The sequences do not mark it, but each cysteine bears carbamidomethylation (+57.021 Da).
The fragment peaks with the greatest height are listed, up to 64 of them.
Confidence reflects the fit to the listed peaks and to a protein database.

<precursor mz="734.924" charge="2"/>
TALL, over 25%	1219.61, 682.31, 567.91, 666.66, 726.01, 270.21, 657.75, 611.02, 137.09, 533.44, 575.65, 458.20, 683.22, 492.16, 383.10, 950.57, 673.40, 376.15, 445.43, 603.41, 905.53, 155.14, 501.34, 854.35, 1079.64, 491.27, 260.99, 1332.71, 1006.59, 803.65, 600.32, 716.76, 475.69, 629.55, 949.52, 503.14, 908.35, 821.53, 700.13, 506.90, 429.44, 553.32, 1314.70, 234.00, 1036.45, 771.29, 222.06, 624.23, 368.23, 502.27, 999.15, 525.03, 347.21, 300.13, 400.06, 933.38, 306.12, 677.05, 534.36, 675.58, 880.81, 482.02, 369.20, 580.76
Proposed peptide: K[Label:13C(6)15N(2)]LNVTEQEK[Label:13C(6)15N(2)]IDK[Label:13C(6)15N(2)], 99%
Mods: a heavy SILAC label on K1, a heavy SILAC label on K9 and a heavy SILAC label on K12 | Elemental formula: C44[13C]18H109N11[15N]6O22 | Matched intensity: 25% | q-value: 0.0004 | Source protein: Alpha-enolase (ENO1, P06733) | Position in protein: 81-92 | Precursor neutral mass: 1467.833 Da | Order not fixed by the main ion series: E6-Q7, K9-I10
Peak identities: y1-H2O (137.09), y1 (155.14), y2 (270.21), b3-NH3 (347.21), y9^2 (553.32), prec-H2O^2 (726.01), b7 (821.53), y7 (905.53), b8-NH3 (933.38), b8 (950.57), y8 (1006.59), y10 (1219.61), b11 (1314.70), y11 (1332.71)

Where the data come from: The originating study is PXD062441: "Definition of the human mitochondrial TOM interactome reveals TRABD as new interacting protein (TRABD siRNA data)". Species of origin: Homo sapiens. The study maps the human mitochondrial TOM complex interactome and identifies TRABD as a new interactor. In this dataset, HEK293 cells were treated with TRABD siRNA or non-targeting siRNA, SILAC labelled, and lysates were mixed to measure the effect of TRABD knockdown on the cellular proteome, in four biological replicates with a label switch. Sample conditions: strain: HEK293 Flp-In T-REx; material: whole cell lysate; medium: SILAC DMEM high glucose with 10% dialyzed FBS; time: 72 h after siRNA transfection; silac mix: TRABD siRNA versus non-targeting siRNA. The peptides come from proteins digested with trypsin. Spectra from Orbitrap Ascend, fragmentation method HCD. Fragments were measured at unit resolution, so match them within 0.5 m/z.